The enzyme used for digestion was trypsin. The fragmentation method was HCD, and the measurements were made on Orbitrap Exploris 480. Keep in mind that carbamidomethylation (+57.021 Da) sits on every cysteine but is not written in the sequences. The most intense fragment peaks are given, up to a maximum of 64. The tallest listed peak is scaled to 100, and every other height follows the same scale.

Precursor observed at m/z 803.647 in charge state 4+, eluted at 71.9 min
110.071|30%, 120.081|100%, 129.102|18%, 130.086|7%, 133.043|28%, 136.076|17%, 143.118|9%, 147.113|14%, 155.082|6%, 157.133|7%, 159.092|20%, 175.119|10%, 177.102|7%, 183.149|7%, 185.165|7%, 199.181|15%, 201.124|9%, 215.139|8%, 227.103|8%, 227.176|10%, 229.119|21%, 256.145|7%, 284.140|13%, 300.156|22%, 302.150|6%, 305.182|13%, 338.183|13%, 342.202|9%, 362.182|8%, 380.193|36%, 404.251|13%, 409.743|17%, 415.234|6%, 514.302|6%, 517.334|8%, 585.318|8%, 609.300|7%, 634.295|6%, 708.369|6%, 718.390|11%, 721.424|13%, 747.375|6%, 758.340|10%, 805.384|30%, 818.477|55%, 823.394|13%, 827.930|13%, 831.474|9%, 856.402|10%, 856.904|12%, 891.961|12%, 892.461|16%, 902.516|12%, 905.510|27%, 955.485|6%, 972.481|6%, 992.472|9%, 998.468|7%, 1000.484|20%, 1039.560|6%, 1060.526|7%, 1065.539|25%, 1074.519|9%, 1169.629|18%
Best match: ELHPLQLAWMIHGGAQCGFCSPGFIVSAK, 0.99
Calculated mass: 3210.5565 Da
Share of listed intensity explained: 61%
Precursor neutral mass: 3210.559 Da
Order not fixed by the main ion series: E1-H3, P4-Q6, W9-A15, C17-G18, G23-F24, S27-A28
Fragment assignments: Imm-H (110.071), Imm-F (120.081), y1-18 (129.102), y1-17 (130.086), Imm-C(cam) (133.043), y1 (147.113), PG internal (155.082), Imm-W (159.092), y2-17 (201.124), a2 (215.139), PGF internal (302.150), y3 (305.182), b3-18 (362.182), b3 (380.193), y4 (404.251), y8^2 (409.743), PGFI internal (415.234), PGFIV internal (514.302), y5 (517.334), b6 (718.390), y7 (721.424), y8 (818.477), b15^2 (827.930), b7 (831.474), b16^2 (891.961), b16^2 M+1 (892.461), b8 (902.516), y9 (905.510), b18^2 (1000.484), y10 (1065.539)